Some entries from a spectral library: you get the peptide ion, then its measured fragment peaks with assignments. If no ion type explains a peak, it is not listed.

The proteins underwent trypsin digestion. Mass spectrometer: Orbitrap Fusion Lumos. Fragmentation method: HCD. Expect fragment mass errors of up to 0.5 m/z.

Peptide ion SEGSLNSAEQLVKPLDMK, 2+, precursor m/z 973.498
-----
217.10 <87> b2;
274.15 <92> b3;
278.18 <325> y2;
343.19 <125> b4-H2O;
361.18 <119> b4;
393.22 <126> y3;
446.24 <67> a5;
456.28 <108> b5-H2O;
571.33 <64> b6-NH3;
585.36 <133> y5-H2O;
603.37 <999> y5;
604.30 <263> y5 isotope;
713.41 <79> y6-H2O;
714.41 <146> y6-NH3;
728.34 <97> b8-H2O;
731.51 <557> y6;
732.49 <175> y6 isotope;
737.25 <102> y13++;
793.53 <255> y14++;
830.49 <217> y7;
831.41 <90> y7 isotope;
857.36 <80> b9-H2O;
865.73 <145> y16++;
943.60 <186> y8;
944.61 <68> y8 isotope;
964.83 <137> prec-H2O++;
1003.48 <85> b10;
1054.63 <113> y9-NH3;
1071.70 <152> y9;
1072.69 <68> y9 isotope;
1099.56 <58> b11-NH3;
1116.53 <102> b11;
1182.70 <59> y10-H2O;
1200.70 <226> y10;
1201.69 <128> y10 isotope;
1215.57 <81> b12;
1271.73 <198> y11;
1272.74 <113> y11 isotope;
1358.80 <261> y12;
1359.79 <172> y12 isotope;
1455.73 <62> y13-NH3;
1472.88 <310> y13;
1473.85 <177> y13 isotope;
1668.92 <148> b16;
1669.85 <131> b16 isotope
-----
Estimated probability: 0.99

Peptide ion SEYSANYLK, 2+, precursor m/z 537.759
-----
189.08 <596> a2;
217.14 <434> b2;
260.21 <83> y2;
423.33 <83> y3;
528.99 <112> prec-H2O++;
608.43 <207> y5;
609.41 <77> y5 isotope;
695.46 <670> y6;
696.44 <293> y6 isotope;
840.47 <58> y7-H2O;
858.49 <999> y7;
859.44 <562> y7 isotope
-----
Estimated probability: 0.95

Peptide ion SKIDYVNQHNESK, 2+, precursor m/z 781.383
-----
198.15 <180> b2-H2O;
216.13 <771> b2;
234.12 <263> y2;
311.21 <266> b3-H2O;
329.23 <361> b3;
345.22 <100> y3-H2O;
363.24 <115> y3;
444.31 <319> b4;
477.33 <320> y4;
559.78 <151> y9++;
579.39 <102> a5;
607.36 <127> b5;
614.34 <432> y5;
615.34 <106> y5 isotope;
617.45 <135> y10++;
665.07 <145> b11++ or y11-H2O++;
674.07 <342> y11++;
706.39 <172> b6;
724.36 <87> y6-H2O;
725.38 <128> y6-NH3;
742.45 <218> y6;
772.71 <306> prec-H2O++;
839.40 <182> y7-NH3;
856.45 <652> y7;
857.43 <297> y7 isotope;
938.49 <83> y8-NH3;
955.49 <484> y8;
956.49 <246> y8 isotope;
1085.60 <178> b9;
1101.58 <96> y9-NH3;
1118.60 <558> y9;
1119.54 <239> y9 isotope;
1199.66 <88> b10;
1216.59 <237> y10-NH3;
1217.65 <108> y10-NH3 isotope;
1233.59 <999> y10;
1234.57 <591> y10 isotope;
1328.68 <170> b11;
1346.68 <518> y11;
1347.70 <415> y11 isotope
-----
Estimated probability: 0.99